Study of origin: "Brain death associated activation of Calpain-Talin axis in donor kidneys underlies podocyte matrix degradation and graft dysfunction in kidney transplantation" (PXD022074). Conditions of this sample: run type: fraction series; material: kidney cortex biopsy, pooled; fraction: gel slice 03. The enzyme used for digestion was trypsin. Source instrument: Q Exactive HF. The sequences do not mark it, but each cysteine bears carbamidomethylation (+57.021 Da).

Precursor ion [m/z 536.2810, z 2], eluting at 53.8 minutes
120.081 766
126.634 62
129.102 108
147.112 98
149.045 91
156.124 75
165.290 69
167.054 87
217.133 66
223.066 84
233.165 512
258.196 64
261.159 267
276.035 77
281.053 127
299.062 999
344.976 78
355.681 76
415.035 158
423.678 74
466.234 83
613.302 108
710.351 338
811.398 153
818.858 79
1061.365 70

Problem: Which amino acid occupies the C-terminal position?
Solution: That is lysine (K).

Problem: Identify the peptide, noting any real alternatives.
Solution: FLTPFTSMK
Confidence in the match: 99%
Alternatives: n/a

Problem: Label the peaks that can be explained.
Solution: 120.081: imm(F) | 129.102: y1-H2O | 147.112: y1 | 233.165: a2 | 261.159: b2 | 355.681: y6 2+ | 466.234: y4 | 613.302: y5 | 710.351: y6 | 811.398: y7